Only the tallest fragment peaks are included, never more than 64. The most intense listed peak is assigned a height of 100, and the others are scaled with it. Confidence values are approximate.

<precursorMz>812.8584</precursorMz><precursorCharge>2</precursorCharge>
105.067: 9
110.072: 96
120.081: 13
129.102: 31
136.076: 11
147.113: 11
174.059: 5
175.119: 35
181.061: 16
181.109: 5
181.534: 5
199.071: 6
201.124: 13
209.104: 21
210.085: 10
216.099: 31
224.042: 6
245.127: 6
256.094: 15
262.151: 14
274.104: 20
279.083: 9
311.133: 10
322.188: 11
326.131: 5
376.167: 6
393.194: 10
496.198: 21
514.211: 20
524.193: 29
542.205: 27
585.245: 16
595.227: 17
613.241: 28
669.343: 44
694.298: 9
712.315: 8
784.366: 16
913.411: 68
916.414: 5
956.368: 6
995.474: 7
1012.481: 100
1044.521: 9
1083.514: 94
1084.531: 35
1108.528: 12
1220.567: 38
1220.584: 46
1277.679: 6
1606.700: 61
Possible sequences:
* ESGMHAVEDYIMSR (prob. 99%)
Elemental formula: C67H105N19O24S2 | Monoisotopic mass: 1623.7021 Da | Error: +0.1 ppm | Share of listed intensity explained: 67% | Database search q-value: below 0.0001 | Taxon: Bacillus subtilis | Precursor neutral mass: 1623.702 Da
What each peak is: Imm-H (110.072); Imm-Y (136.076); y1 (175.119); internal HA-CO (181.109); b2-H2O (199.071); internal HA (209.104); y2-NH3 (245.127); b3-H2O (256.094); y2 (262.151); b3 (274.104); internal GMH (326.131); y3-NH3 (376.167); y3 (393.194); a5 (514.211); b5-H2O (524.193); b5 (542.205); a6 (585.245); b6-H2O (595.227); b6 (613.241); y5 (669.343); b7-H2O (694.298); b7 (712.315); y6 (784.366); y7 (913.411); b9 (956.368); y8 (1012.481); y9 (1083.514); y10 (1220.567)

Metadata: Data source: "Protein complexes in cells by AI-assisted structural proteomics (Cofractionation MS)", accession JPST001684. The sample material stems from Bacillus subtilis subsp. subtilis str. 168. The sample: strain: 168. Peptides were produced with trypsin as the protease. Run on Q Exactive.